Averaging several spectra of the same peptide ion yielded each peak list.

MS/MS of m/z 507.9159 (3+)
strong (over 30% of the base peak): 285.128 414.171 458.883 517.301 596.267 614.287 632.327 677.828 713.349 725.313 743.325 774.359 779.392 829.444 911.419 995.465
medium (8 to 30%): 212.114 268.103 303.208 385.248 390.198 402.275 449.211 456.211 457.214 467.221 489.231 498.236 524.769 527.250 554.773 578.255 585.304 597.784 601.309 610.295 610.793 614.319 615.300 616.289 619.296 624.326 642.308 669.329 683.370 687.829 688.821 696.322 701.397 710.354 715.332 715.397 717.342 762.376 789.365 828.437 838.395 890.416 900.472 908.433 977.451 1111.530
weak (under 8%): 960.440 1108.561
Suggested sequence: FHELSEFDDVKR (99%)
Mods: none
Molecular formula: C68H100N18O22
Intensity explained: 59%
Bonds covered: 10 of 11
Assignments: b2 at 285.13, y2 at 303.21, y3-NH3 at 385.25, y6 2+ at 390.20, y3 at 402.28, b3 at 414.17, y11 3+ at 458.88, int(HELS) at 467.22, y8-H2O 2+ at 489.23, y8 2+ at 498.24, y4 at 517.30, b4 at 527.25, y9 2+ at 554.77, b5-H2O at 596.27, y10-H2O 2+ at 610.30, y10-NH3 2+ at 610.79, b5 at 614.29, y5-H2O at 614.32, y5-NH3 at 615.30, y10 2+ at 619.30, y5 at 632.33, y11 2+ at 687.83, a6 at 715.33, b6-H2O at 725.31, b6 at 743.33, y6-NH3 at 762.38, y6 at 779.39, y7 at 908.43, y8-H2O at 977.45, y8 at 995.47, y9 at 1108.56

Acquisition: Source organism: Zea mays. MS2 fragmentation method: CID.